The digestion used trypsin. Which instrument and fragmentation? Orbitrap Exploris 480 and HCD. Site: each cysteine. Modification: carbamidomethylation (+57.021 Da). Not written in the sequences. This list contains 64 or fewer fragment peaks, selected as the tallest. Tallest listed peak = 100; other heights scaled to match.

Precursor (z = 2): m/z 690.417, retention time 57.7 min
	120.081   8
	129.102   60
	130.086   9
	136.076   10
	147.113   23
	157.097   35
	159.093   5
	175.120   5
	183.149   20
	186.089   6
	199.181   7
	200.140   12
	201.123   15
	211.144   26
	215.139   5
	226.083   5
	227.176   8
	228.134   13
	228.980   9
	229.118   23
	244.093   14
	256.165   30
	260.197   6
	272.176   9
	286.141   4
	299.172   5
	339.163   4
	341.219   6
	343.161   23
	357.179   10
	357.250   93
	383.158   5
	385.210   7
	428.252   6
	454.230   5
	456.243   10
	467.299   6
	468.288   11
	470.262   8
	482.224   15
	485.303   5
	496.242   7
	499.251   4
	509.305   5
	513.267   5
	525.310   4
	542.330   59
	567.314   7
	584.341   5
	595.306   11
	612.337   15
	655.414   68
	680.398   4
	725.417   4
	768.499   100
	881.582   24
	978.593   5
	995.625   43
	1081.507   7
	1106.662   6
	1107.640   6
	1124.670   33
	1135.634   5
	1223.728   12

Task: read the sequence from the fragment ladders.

With m/z 690.417 and charge 2+, the precursor has a neutral mass of 1378.819 Da.

In the y series, reading runs from the C-terminus and begins at water plus a proton (19.018):
y1 147.113: +128.095 = K
y2 260.197: +113.084 = L/I
y3 357.250: +97.053 = P
y5 542.330: +185.080 = a gap, perhaps A + N, or G + Q
y6 655.414: +113.084 = L/I
y7 768.499: +113.085 = L/I
y8 881.582: +113.083 = L/I
y9 995.625: +114.043 = N
y10 1124.670: +129.045 = E
y11 1223.728: +99.058 = V
What is left from the last y ion to MH+: 156.10 = a gap, perhaps R, or G + V

b ladder, read from the N-terminal end, beginning with a proton (1.007):
b(n) 157.097: +156.090 = a gap, perhaps R, or G + V
b(n) 256.165: +99.068 = V
b(n) 385.210: +129.045 = E
b(n) 499.251: +114.041 = N
b(n) 612.337: +113.086 = L/I
b(n) 725.417: +113.080 = L/I

The steps fix [156.090 Da]VENLLL[185.080 Da]PLK, where a mass stands for residues that they leave open. Each L may be isoleucine.

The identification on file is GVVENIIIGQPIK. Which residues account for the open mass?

156.090: GV, 156.090 by calculation
185.080: GQ, 185.080 by calculation
Peptide mass: 1378.818 Da (calculated).

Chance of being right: 0.99
Interpreted peaks: 129.10 -> a2 | 130.09 -> y1-NH3 | 147.11 -> y1 | 157.10 -> b2 | 183.15 -> internal PI-CO | 186.09 -> internal GQ | 199.18 -> internal II-CO | 200.14 -> internal NI-CO | 201.12 -> internal VE-CO | 211.14 -> internal PI | 226.08 -> internal EN-H2O | 227.18 -> internal II | 228.13 -> internal NI | 229.12 -> internal VE | 244.09 -> internal EN | 256.17 -> b3 | 260.20 -> y2 | 299.17 -> internal IGQ | 341.22 -> internal NII | 343.16 -> internal VEN | 357.18 -> internal ENI | 357.25 -> y3 | 385.21 -> b4 | 456.24 -> internal VENI | 467.30 -> y4-H2O | 470.26 -> internal ENII | 482.22 -> b5-NH3 | 499.25 -> b5 | 542.33 -> y5 | 584.34 -> a6 | 595.31 -> b6-NH3 | 612.34 -> b6 | 655.41 -> y6 | 725.42 -> b7 | 768.50 -> y7 | 881.58 -> y8 | 978.59 -> y9-NH3 | 995.63 -> y9 | 1106.66 -> y10-H2O | 1107.64 -> y10-NH3 | 1124.67 -> y10 | 1223.73 -> y11